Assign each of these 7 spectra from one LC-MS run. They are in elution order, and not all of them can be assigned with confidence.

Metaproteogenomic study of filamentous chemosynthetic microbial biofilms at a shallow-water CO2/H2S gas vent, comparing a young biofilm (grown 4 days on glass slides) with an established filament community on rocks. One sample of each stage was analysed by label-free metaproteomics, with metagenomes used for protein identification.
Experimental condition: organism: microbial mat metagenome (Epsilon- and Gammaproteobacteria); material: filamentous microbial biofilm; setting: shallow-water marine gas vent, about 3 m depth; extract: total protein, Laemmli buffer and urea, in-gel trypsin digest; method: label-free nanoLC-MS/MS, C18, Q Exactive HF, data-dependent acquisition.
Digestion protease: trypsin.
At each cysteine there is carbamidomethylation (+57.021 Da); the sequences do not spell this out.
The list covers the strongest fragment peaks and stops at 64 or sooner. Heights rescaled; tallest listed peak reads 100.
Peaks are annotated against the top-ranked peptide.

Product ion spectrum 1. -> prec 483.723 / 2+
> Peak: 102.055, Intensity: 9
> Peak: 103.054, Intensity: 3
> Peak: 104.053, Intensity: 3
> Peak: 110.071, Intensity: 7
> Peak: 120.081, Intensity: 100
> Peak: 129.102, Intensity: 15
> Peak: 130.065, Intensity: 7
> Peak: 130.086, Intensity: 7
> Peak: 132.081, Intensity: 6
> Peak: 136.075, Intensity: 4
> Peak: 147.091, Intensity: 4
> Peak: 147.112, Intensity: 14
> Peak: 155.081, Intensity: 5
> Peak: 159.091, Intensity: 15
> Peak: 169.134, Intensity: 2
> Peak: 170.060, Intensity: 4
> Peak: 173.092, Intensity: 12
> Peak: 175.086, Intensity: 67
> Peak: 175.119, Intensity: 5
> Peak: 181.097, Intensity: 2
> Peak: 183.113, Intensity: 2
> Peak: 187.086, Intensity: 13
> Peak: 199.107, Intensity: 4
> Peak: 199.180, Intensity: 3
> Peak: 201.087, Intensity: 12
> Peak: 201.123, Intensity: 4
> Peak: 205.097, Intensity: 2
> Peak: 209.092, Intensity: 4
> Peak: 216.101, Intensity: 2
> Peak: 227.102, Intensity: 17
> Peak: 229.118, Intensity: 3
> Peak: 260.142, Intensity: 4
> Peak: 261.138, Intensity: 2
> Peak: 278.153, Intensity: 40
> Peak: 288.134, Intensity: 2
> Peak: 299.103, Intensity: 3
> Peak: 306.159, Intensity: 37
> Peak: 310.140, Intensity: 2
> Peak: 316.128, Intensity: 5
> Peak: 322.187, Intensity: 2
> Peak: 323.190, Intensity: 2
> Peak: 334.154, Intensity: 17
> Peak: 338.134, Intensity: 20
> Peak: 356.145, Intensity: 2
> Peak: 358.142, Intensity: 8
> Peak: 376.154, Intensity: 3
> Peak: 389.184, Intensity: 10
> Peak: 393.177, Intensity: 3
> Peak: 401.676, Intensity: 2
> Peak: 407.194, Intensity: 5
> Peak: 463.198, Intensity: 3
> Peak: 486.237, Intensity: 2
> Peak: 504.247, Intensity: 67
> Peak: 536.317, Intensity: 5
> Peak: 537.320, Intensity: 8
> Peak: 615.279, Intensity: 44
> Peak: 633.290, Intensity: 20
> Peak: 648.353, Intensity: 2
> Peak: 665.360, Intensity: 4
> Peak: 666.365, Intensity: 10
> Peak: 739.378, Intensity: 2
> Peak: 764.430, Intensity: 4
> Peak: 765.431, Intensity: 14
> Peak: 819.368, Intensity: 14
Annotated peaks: Imm-E 102.06, Imm-M 104.05, Imm-F 120.08, y1-H2O 129.10, y1-NH3 130.09, y1 147.11, Imm-W 159.09, EP-CO internal 199.11, EP-H2O internal 209.09, EP internal 227.10, y2-H2O 260.14, y2 278.15, WE-CO internal 288.13, a2 306.16, WE internal 316.13, b2 334.15, EPE-H2O internal 338.13, EPE internal 356.15, PEM internal 358.14, y3-H2O 389.18, y6-NH3²⁺ 401.68, y3 407.19, b3 463.20, y4-H2O 486.24, y4 504.25, y5-H2O 615.28, y5 633.29, y6 819.37
Top candidate: FWEPEMK
Certainty: highly likely, 95%
Close rivals: none found

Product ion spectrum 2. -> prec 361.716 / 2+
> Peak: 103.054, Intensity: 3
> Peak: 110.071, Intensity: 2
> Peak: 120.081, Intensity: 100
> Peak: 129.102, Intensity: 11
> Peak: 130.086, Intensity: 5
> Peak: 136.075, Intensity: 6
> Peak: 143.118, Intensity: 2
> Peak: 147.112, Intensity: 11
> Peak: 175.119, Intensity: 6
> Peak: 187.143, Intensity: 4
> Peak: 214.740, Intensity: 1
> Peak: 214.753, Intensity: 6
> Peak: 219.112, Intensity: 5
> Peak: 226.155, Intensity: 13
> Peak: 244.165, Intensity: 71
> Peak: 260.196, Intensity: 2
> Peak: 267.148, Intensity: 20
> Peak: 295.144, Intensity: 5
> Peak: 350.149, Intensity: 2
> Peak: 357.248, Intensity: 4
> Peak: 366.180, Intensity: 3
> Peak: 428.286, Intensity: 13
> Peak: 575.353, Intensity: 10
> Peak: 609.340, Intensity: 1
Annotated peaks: nothing assigned
Top candidate: not identified

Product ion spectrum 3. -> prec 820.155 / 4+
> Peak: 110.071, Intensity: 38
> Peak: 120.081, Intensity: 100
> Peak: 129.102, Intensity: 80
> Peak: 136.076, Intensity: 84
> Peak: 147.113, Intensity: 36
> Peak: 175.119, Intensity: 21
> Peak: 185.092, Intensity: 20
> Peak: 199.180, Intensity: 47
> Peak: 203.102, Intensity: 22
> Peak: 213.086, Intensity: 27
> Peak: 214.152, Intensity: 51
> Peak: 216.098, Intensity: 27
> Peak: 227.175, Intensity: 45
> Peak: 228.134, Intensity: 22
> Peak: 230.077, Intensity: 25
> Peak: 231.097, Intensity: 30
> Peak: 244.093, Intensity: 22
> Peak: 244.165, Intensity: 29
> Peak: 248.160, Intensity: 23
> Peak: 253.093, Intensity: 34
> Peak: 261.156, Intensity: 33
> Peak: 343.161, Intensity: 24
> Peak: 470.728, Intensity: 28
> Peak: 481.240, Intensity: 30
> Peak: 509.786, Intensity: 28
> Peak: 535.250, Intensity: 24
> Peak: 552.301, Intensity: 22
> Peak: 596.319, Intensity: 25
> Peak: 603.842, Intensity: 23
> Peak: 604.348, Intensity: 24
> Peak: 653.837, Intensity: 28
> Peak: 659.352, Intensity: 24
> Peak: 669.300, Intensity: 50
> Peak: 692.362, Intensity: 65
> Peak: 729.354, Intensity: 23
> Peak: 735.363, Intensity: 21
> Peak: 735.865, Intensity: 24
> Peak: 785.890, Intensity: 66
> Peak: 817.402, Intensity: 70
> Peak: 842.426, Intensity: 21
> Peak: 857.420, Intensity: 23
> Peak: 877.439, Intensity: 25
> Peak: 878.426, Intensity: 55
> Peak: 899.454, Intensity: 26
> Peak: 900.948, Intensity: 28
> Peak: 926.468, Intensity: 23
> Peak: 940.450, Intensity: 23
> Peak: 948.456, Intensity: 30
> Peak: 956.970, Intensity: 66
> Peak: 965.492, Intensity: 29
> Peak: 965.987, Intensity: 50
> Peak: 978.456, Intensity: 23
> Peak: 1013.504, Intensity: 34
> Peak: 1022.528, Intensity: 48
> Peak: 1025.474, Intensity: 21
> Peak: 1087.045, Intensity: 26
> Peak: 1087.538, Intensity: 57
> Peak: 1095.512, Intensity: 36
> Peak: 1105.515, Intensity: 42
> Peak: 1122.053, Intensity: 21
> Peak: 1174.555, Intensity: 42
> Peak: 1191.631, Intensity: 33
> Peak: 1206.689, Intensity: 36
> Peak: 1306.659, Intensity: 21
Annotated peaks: nothing assigned
Top candidate: unassigned

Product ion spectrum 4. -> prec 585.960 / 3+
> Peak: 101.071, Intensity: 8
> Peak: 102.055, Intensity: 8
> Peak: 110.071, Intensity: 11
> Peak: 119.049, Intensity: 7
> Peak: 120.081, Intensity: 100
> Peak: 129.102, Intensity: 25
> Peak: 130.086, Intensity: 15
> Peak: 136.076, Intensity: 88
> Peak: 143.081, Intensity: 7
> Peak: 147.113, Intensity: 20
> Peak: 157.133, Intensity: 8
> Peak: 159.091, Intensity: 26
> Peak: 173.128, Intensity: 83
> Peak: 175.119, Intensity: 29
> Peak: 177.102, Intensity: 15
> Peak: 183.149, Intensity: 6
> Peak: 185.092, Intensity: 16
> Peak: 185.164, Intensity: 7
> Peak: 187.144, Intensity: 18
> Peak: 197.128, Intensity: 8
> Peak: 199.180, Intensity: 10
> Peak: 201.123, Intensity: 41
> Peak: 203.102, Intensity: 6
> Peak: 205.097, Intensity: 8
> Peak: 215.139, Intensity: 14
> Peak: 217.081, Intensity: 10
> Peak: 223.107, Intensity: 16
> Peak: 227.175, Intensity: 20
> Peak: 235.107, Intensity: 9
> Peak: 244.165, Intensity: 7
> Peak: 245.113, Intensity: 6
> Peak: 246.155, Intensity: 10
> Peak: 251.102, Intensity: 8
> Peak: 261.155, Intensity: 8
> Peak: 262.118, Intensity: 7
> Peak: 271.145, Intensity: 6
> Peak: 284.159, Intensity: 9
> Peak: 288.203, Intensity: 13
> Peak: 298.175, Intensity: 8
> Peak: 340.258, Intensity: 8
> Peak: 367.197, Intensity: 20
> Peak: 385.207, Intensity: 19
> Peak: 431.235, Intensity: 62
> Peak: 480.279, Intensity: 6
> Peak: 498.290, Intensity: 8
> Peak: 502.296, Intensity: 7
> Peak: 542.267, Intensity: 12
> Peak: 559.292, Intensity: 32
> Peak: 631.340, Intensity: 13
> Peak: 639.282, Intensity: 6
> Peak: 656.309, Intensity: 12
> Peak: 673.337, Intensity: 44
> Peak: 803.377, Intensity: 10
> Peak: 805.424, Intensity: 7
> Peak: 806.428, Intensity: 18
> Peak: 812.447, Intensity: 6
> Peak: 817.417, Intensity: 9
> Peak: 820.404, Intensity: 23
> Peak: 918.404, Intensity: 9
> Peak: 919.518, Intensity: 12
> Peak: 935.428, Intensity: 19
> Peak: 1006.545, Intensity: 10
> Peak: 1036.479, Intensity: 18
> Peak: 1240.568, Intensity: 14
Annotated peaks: nothing assigned
Top candidate: no confident match

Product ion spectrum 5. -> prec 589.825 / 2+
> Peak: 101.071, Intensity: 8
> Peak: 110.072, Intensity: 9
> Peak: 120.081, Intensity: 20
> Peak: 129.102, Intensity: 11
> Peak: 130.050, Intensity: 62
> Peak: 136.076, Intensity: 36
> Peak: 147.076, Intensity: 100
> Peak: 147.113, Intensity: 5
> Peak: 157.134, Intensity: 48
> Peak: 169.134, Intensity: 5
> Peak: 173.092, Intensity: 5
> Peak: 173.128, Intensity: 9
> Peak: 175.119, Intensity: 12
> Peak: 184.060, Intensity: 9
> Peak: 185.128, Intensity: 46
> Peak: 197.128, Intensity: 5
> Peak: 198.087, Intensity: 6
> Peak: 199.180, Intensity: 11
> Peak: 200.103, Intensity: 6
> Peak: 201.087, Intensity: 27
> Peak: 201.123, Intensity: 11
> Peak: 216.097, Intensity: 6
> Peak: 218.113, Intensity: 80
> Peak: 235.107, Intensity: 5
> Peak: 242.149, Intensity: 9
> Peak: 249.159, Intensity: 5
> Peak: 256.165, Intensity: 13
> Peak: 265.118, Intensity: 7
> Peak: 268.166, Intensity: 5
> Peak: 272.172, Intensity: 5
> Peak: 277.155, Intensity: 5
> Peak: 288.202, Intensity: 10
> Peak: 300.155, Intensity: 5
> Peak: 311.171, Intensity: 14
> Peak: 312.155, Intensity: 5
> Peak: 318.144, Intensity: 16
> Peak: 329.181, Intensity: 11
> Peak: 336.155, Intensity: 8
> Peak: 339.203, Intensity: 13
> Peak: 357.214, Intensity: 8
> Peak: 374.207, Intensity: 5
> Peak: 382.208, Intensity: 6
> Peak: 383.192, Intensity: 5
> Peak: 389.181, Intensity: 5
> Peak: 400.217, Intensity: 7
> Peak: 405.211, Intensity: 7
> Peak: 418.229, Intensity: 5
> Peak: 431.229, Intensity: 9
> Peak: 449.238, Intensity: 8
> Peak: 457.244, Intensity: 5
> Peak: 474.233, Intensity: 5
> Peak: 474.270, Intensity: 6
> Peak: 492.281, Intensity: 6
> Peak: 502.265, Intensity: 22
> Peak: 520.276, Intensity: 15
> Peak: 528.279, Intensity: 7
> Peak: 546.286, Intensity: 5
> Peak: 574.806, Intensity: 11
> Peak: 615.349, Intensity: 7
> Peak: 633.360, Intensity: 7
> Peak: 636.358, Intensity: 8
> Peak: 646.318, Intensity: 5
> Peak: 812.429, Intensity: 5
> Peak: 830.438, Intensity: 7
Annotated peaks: Imm-Q 101.07, y1-NH3 130.05, Imm-Y 136.08, y1 147.08, a2 157.13, TA internal 173.09, SI-CO internal 173.13, b2 185.13, QS-H2O internal 198.09, y2-H2O 200.10, y2-NH3 201.09, SI internal 201.12, QS internal 216.10, y2 218.11, AY internal 235.11, IQ internal 242.15, YI-CO internal 249.16, b3-H2O 268.17, YI internal 277.16, IQS-H2O internal 311.17, TAY-H2O internal 318.14, IQS internal 329.18, TAY internal 336.16, b4-H2O 339.20, b4 357.21, y4-H2O 400.22, YIQ internal 405.21, y4 418.23, LTAY internal 449.24, a5 492.28, b5-H2O 502.27, b5 520.28, y5-H2O 528.28, y5 546.29, b6-H2O 615.35, b6 633.36, b8-H2O 830.44
Top candidate: ALTAYIQSIAQ
Certainty: highly likely, 95%
Close rivals: none found

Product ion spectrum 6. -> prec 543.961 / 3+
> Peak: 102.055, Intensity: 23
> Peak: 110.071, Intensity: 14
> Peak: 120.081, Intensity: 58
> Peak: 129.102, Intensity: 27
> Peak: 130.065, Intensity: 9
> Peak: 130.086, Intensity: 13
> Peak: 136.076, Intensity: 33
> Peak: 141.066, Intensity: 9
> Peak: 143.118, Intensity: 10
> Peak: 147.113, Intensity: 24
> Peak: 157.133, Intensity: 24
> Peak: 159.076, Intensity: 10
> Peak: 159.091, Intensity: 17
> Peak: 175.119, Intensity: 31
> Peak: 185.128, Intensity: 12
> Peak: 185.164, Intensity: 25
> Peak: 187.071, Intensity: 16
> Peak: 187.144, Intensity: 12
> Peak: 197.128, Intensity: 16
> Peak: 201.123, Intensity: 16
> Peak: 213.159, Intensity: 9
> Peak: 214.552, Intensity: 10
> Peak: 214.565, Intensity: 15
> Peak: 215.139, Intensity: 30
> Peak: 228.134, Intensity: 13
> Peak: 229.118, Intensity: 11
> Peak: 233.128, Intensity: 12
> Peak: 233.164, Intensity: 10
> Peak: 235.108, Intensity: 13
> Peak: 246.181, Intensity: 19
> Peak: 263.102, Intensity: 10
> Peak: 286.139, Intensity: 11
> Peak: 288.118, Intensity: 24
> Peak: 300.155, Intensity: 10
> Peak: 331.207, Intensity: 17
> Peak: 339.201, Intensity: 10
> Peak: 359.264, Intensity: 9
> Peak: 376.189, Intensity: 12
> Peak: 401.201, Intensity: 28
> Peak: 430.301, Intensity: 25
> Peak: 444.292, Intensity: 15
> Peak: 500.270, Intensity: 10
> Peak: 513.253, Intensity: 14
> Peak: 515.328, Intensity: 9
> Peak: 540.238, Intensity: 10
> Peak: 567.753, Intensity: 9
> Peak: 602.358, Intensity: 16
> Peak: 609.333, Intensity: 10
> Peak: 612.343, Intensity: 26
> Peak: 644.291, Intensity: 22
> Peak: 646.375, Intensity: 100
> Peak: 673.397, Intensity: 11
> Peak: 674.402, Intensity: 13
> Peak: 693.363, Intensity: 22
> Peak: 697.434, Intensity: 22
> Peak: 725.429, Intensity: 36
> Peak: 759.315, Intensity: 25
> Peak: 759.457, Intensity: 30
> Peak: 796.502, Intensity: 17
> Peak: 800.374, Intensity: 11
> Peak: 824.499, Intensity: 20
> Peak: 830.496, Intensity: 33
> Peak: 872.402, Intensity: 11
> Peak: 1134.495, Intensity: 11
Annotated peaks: nothing assigned
Top candidate: no reliable match

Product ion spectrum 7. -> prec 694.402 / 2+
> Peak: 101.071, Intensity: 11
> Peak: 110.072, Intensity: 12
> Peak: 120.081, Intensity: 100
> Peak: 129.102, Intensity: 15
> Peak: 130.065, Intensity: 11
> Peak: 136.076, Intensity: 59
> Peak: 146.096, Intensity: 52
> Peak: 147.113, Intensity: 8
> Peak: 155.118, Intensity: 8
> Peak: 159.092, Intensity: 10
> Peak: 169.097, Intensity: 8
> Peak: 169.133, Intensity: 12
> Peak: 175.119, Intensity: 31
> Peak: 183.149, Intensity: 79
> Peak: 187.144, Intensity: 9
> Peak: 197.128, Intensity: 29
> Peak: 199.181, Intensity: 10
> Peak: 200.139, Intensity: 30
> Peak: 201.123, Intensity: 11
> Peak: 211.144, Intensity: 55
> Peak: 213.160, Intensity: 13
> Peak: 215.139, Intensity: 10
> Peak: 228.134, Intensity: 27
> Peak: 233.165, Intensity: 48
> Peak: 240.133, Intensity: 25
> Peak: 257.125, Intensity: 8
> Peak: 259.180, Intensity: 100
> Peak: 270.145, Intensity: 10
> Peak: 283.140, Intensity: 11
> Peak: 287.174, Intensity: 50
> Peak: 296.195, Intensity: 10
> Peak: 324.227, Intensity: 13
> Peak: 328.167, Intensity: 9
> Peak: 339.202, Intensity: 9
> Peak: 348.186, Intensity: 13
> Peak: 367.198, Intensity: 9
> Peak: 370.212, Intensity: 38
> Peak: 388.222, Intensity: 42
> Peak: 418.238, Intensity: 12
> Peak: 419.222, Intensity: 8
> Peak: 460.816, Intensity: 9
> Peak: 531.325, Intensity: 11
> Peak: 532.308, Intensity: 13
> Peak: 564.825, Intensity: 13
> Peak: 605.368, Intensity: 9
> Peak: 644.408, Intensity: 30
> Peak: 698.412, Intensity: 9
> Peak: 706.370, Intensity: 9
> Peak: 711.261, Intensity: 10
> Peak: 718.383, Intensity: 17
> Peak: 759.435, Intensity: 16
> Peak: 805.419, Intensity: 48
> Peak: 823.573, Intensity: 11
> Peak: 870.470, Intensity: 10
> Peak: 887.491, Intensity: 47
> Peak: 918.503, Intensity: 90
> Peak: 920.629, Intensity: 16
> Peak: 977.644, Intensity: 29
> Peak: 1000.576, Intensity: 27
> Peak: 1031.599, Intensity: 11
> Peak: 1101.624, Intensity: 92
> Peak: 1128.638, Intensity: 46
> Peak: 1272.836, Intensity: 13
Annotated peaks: nothing assigned
Top candidate: none found